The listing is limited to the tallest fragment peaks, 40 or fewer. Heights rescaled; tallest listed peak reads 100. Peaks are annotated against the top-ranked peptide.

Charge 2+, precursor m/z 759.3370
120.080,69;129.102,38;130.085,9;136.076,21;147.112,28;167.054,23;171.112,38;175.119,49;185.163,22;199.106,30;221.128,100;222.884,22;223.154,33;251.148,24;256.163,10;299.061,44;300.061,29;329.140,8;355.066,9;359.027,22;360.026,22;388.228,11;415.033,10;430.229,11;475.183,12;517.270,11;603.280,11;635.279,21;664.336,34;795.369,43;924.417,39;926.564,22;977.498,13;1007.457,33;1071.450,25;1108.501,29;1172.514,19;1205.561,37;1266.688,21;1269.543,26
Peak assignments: imm. F = 120.080 | internal PT-CO = 171.112 | y1 = 175.119 | internal PT = 199.106 | a2 = 221.128 | y3 = 388.228 | internal PTM[Oxidation]E = 475.183 | y4 = 517.270 | y10-CH4SO²⁺ = 603.280 | y10²⁺ = 635.279 | y5 = 664.336 | y6 = 795.369 | y7 = 924.417 | y8-CH4SO = 1007.457 | y8 = 1071.450 | y9-CH4SO = 1108.501 | y10-CH4SO = 1205.561 | y10 = 1269.543
Interpretation: TFPTM[Oxidation]EMFENVR 99%
Molecular formula: C66H100N16O21S2
Explained intensity: 57%
Bond coverage: 8 of 11
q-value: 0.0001
Source protein: Decapping and exoribonuclease protein (Dxo, O70348)
Residues: 305-316
Taxon: Mus musculus
Precursor neutral mass: 1516.659 Da
Stretches of unproven order: T1-F2, P3-T4, N10-V11

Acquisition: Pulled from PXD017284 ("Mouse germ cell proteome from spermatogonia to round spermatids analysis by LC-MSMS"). The biological source of the sample is Mus musculus. Sample conditions: material: male germ cells; fraction: fraction 3. Proteolytic enzyme: trypsin. Instrument: Q Exactive HF (fragmentation by HCD).